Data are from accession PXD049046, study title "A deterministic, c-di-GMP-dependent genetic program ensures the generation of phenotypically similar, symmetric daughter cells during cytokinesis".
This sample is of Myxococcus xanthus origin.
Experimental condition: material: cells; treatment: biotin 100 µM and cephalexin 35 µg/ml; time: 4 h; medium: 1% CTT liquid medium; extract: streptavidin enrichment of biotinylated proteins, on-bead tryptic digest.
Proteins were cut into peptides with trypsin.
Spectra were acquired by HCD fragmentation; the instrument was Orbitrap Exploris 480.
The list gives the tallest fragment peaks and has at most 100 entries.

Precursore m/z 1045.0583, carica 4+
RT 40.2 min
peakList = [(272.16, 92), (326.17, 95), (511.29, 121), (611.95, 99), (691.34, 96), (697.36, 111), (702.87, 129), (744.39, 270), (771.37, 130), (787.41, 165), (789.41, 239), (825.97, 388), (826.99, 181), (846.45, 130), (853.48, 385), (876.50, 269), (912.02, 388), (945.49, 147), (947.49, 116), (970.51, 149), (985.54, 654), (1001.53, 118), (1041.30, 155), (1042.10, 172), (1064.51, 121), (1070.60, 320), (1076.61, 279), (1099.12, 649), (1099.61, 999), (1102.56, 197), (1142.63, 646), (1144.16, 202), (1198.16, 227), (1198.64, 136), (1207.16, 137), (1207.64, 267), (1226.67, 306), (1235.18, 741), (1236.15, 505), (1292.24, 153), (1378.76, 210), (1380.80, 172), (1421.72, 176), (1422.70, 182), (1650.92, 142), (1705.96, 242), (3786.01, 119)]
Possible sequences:
* LKMEELTGGTFTISSLGQSGGLFATPIINHPEVGILGVHR, 0.90
Calculated mass: 4176.2041 Da | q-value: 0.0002 | Residues whose order the peaks leave open: L1-L6, T7-I13, S14-L16, G17-Q18, P26-H30, P31-R40
Annotation: [(272.16, "internal-LTG"), (326.17, "internal-PEV"), (702.87, "b13-NH3 2+"), (744.39, "b6"), (789.41, "b15-H2O 2+"), (825.97, "y15 2+"), (846.45, "b16-NH3 2+"), (876.50, "y16 2+"), (912.02, "y17 2+"), (947.49, "b18 2+"), (985.54, "y18 2+"), (1042.10, "y19 2+"), (1070.60, "y20 2+"), (1076.61, "y10"), (1099.12, "y21 2+"), (1142.63, "y22 2+"), (1198.16, "y23-NH3 2+"), (1226.67, "y24-NH3 2+"), (1235.18, "y24 2+"), (1378.76, "y27 2+"), (1421.72, "b13"), (1650.92, "y15")]